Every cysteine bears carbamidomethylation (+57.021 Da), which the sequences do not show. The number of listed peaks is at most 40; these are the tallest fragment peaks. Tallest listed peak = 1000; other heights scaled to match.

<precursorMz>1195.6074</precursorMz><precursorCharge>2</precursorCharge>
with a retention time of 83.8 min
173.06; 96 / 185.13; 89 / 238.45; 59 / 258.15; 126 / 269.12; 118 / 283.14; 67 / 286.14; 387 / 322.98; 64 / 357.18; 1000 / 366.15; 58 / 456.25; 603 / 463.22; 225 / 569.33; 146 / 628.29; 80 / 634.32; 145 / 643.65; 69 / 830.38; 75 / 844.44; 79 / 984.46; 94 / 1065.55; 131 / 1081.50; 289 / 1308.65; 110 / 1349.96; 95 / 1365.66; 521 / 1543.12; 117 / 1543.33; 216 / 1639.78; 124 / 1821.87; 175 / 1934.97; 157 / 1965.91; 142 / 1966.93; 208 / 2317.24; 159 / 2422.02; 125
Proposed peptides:
- (carb)-EIAVLLDEVGGADKFNTGEIEK: 40%
- other: 60%
Observed mass: 2389.200 Da
Interpreted peaks: b(1) (173.06); internal-IA (185.13); a(2) (258.15); b(2) (286.14); b(3) (357.18); b(4) (456.25); b(5) (569.33); y(9) (1065.55); y(12) (1308.65); y(13) (1365.66); y(17) (1821.87); y(18) (1934.97)

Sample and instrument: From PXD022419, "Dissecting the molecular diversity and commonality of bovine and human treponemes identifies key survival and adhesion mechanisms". The sample: organism: Treponema phagedenis; material: cell pellet. Protease used: trypsin. Recorded on Q Exactive.